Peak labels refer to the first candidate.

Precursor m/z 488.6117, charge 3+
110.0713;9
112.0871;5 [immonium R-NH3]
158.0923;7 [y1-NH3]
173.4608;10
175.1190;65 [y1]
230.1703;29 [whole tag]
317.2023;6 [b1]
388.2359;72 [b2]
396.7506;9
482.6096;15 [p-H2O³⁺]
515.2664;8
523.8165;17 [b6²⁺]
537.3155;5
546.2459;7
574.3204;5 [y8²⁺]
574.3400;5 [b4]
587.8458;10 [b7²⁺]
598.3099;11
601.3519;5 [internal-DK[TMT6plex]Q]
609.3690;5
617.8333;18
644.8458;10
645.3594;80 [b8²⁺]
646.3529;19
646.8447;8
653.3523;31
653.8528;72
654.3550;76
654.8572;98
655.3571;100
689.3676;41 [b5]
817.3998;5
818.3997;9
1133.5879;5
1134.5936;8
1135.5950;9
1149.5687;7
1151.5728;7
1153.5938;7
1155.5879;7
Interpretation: [TMT6plex]-SAVSDK[TMT6plex]QDR
Confidence in the match: 99%
Other contenders: -
Elemental formula: C55[13C]8H108N16[15N]2O21
Precursor error: -0.9 ppm
Matched intensity: 39%
Bonds covered: 7 of 8
From protein: Heat shock 70 kDa protein 4L (HSPA4L, O95757)
Protein's organism: Homo sapiens
Order not fixed by the main ion series: V3-S4

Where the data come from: The sample derives from Homo sapiens. Sample conditions: material: sperm from semen; clinical group: normal. Digestion enzyme: trypsin. Instrument: Orbitrap Fusion, HCD.